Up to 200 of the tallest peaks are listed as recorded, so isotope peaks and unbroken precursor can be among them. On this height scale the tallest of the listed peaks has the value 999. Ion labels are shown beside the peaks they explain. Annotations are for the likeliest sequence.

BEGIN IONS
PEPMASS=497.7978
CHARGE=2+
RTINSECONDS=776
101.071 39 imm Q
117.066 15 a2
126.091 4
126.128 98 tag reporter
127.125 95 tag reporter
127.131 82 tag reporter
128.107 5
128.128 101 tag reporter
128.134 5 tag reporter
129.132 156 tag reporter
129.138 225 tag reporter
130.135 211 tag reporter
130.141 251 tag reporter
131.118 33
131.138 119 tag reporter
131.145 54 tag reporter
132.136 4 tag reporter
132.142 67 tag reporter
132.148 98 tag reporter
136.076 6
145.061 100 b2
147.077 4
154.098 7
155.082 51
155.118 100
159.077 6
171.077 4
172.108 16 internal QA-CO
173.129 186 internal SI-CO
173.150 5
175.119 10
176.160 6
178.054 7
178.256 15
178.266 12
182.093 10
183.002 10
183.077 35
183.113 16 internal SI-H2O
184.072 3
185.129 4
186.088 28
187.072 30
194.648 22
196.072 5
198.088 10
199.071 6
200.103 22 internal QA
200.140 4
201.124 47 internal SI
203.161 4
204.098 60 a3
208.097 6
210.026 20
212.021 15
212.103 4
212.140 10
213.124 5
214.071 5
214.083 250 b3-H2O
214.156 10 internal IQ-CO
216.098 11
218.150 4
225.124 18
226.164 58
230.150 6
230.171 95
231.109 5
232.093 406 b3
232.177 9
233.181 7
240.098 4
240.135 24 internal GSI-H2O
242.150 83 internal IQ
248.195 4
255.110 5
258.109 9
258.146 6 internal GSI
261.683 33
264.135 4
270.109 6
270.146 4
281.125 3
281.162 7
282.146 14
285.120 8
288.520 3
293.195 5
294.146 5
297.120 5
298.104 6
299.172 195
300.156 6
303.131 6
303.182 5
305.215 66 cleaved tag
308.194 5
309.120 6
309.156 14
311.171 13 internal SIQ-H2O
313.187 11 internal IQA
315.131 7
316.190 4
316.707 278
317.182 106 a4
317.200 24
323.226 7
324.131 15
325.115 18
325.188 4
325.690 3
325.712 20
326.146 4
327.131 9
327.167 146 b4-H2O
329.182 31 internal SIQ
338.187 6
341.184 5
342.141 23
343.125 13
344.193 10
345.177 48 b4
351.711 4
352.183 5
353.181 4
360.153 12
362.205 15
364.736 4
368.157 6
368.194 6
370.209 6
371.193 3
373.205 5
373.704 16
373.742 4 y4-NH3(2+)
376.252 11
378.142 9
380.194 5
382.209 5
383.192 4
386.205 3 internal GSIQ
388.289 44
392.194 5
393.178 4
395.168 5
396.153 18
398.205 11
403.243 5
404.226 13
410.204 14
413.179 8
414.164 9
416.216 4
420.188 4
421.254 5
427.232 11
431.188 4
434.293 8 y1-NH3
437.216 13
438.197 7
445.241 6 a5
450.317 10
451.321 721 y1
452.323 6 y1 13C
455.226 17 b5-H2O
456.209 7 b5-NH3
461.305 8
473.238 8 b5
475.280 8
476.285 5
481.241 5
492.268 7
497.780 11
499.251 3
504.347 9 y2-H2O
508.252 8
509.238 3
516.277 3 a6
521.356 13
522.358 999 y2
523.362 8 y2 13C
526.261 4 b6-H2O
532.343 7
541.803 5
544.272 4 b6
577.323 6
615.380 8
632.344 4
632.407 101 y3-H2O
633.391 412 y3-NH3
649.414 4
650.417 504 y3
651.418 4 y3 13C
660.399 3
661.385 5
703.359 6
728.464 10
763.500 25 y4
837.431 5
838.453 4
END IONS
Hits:
- SGSIQAK[+304.2071] (almost certain, 98%)
PTMs: a TMTpro tag on K7
Elemental formula: C36[13C]7H76N10[15N]2O14
Monoisotopic mass: 993.5779 Da
Mass error: +3.1 ppm
Explained intensity: 75%
Bonds covered: 5 of 6
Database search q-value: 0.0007
Source protein: Nexilin (Nexn, Q7TPW1)
Species: Mus musculus
Measured neutral mass: 993.581 Da
Residues the ladder does not order: S1-G2

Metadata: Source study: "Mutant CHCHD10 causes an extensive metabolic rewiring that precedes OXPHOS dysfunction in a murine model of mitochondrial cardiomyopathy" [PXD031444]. Sample from Mus musculus. The sample: material: heart. Digest: trypsin. Acquisition details: instrument Orbitrap Fusion Lumos, fragmentation HCD.